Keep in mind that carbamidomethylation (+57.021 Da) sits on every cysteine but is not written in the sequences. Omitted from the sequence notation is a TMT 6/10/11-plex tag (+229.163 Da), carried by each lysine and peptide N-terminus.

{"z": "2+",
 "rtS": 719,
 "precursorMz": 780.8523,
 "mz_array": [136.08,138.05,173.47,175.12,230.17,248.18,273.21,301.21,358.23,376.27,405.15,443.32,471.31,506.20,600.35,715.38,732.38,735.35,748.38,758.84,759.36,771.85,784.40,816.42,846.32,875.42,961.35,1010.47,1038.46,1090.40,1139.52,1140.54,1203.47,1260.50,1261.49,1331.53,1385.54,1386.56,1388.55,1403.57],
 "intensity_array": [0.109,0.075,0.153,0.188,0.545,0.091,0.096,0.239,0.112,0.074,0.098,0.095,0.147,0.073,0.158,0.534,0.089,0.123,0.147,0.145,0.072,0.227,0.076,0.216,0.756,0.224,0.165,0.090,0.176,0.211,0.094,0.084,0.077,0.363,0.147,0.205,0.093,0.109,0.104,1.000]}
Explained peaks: y1 = 175.12; y6 = 846.32; y7 = 961.35; y8 = 1090.40; y9 = 1203.47; y10 = 1260.50; b1 = 301.21; b2 = 358.23; b3 = 471.31; b4 = 600.35; b5 = 715.38; b6 = 875.42; b7 = 1038.46; b8 = 1139.52; b10 = 1386.56; y3-NH3 = 405.15; y4-NH3 = 506.20; a1 = 273.21; a3 = 443.32; prec-H2O++ = 771.85; imm(Y) = 136.08; intact tag = 230.17
Leading candidate: AGIEDCYTCSR
Match confidence: confident
Formula: C60[13C]4H102N17[15N]O23S2
Calculated monoisotopic mass: 1559.6911 Da
Bonds covered: 9 of 10
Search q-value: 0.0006
Protein: Small ribosomal subunit protein uS5 (CHLRE_01g039250v5, A0A2K3E794)
Protein positions: 215-225
Organism: Chlamydomonas reinhardtii
Specificity: one end was not made by the enzyme
Order not fixed by the main ion series: C9-S10

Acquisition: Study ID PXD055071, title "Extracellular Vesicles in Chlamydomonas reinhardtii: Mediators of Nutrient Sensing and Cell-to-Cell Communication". The biological material was derived from Chlamydomonas reinhardtii. Cells grown in TAP or nitrogen-free TAP under continuous light at 25 °C; extracellular vesicles isolated from culture medium and proteins analysed by LC-MS/MS on an Orbitrap Fusion. Sample details: material: extracellular vesicles from culture medium. The enzyme used for digestion was trypsin. Acquisition: HCD on Orbitrap Fusion.